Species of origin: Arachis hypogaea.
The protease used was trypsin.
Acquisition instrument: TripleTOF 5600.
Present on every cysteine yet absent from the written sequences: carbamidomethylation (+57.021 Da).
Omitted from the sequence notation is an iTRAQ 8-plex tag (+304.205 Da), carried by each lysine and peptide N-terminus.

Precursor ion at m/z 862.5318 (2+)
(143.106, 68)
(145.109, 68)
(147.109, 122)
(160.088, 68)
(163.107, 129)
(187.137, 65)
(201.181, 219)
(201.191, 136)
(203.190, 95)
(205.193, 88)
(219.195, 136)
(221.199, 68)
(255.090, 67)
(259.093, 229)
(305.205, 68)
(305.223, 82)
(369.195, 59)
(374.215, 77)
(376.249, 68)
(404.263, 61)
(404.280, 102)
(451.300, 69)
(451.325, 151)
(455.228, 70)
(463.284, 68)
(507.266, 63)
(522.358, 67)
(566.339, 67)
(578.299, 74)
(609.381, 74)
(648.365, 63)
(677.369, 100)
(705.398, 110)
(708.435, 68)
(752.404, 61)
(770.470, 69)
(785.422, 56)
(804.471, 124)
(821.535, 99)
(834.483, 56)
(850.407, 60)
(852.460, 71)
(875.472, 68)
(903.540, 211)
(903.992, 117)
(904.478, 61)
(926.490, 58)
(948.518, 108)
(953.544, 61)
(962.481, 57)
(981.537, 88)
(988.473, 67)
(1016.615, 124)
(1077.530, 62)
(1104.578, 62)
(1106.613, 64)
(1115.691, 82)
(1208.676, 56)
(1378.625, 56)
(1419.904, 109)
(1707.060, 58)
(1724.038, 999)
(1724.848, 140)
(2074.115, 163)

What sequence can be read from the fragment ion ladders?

The precursor's neutral mass is 1723.049 Da, given m/z 862.5318 and charge 2+.

The y ladder begins at 19.018 (water plus a proton) and is read from the C-terminus:
y1 451.325: +432.307 = K(+304.21)
y2 522.358: +71.033 = A
y3 609.381: +87.023 = S
y5 821.535: +212.154 = perhaps L/I + V (order unknown)
Taking the last y ion from MH+ leaves 902.52 = an unresolved gap

b ladder from the N-terminus, baseline proton = 1.007:
b2 463.284: +462.277 = perhaps A + S, or G + T, after taking off the terminal +304.21 (order unknown)
b4 705.398: +242.114 = perhaps E + L/I, or N + Q (order unknown)
b5 804.471: +99.073 = V
b6 903.540: +99.069 = V
b7 1016.615: +113.075 = L/I
b8 1115.691: +99.076 = V
Gap between the last b ion and the whole peptide (MH+, less water): 590.35 = an unresolved gap

That gives (462.277 Da)(242.114 Da)VVLVSAK; these steps do not settle the rest. L = Leu or Ile.

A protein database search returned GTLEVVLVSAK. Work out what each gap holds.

(+304.21)-GT accounts for the 462.277 gap (calc. 462.275).
LE accounts for the 242.114 gap (calc. 242.127).
The whole peptide comes to 1723.070 Da, against 1723.049 measured.

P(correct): 99%
Matched peaks: y1 451.325 | b2 463.284 | y2 522.358 | y8-NH3++ 566.339 | y3 609.381 | b4 705.398 | b5 804.471 | y5 821.535 | b6 903.540 | b7 1016.615 | b8 1115.691